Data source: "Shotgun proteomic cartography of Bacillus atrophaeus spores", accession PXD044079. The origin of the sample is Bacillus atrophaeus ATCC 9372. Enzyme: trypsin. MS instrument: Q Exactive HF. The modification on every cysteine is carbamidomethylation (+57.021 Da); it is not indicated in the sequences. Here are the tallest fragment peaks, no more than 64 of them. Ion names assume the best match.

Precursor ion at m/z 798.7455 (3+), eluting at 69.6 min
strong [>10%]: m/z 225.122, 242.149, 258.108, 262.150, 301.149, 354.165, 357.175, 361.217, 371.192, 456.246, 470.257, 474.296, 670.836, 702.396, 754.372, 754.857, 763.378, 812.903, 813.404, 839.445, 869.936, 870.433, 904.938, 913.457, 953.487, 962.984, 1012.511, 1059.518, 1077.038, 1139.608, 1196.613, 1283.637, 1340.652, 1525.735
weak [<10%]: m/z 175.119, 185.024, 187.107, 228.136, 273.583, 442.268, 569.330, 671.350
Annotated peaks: y1 = 175.12, int. VS = 187.11, b2-NH3 = 225.12, b2 = 242.15, int. QE = 258.11, y2 = 262.15, int. VSN = 301.15, b3-NH3 = 354.17, int. QEV = 357.18, y3 = 361.22, b3 = 371.19, int. QEVV = 456.25, b4 = 470.26, y4 = 474.30, b5 = 569.33, y13^2 = 670.84, y6 = 702.40, y15-H2O^2 = 754.37, y15-NH3^2 = 754.86, y15^2 = 763.38, y16^2 = 812.90, y16^2+i = 813.40, y7 = 839.45, y17^2 = 869.94, y17^2+i = 870.43, y18-NH3^2 = 904.94, y18^2 = 913.46, y8 = 953.49, y19^2 = 962.98, y20^2 = 1012.51, y21^2 = 1077.04, y10 = 1139.61, y11 = 1196.61, y12 = 1283.64, y13 = 1340.65, y15 = 1525.74
Leading candidate: IQEVVSNVGQGSGSVNHPMLVSR [high]
Chemical formula: C100H168N32O34S
Theoretical neutral mass: 2393.2121 Da
Mass error: +1.1 ppm
Share of listed intensity explained: 95%
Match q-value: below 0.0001
Order not shown by the fragments: I1-Q2, G9-Q10, S14-V15, P18-M19